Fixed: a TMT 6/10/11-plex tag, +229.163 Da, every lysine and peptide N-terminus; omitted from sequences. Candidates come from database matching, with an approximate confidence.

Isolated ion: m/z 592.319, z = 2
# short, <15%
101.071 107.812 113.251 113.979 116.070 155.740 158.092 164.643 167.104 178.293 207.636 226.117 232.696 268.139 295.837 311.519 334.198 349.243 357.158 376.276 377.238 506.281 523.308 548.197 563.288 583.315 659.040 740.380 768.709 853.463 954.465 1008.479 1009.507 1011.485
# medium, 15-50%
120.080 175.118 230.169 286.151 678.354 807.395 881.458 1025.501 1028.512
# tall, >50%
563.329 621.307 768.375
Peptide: FEDFLQR (very high)
Modifications: only the fixed ones
Calculated monoisotopic mass: 1182.6236 Da
Explained intensity: 71%
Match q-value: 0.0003
Source protein: 2-oxoglutarate dehydrogenase complex component E1 (OGDH, A0A8C0TID3)
Location: 279-285
Residues the ladder does not order: none
Ions assigned:
m/z 175.118: y1
m/z 563.329: y4
m/z 678.354: y5
m/z 807.395: y6
m/z 377.238: b1
m/z 506.281: b2
m/z 621.307: b3
m/z 768.375: b4
m/z 881.458: b5
m/z 1009.507: b6
m/z 158.092: y1-NH3
m/z 286.151: y2-NH3
m/z 349.243: a1
m/z 740.380: a4
m/z 853.463: a5
m/z 583.315: parent-H2O^2
m/z 101.071: Q immonium
m/z 120.080: F immonium
m/z 230.169: intact tag

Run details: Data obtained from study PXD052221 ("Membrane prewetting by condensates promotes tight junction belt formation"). Derived from Canis lupus familiaris. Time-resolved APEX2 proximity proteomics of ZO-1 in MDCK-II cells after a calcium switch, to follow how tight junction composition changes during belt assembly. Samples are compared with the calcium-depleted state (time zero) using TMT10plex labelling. Experimental condition: strain: MDCK-II. Digest: trypsin. The instrument was Orbitrap Fusion Lumos.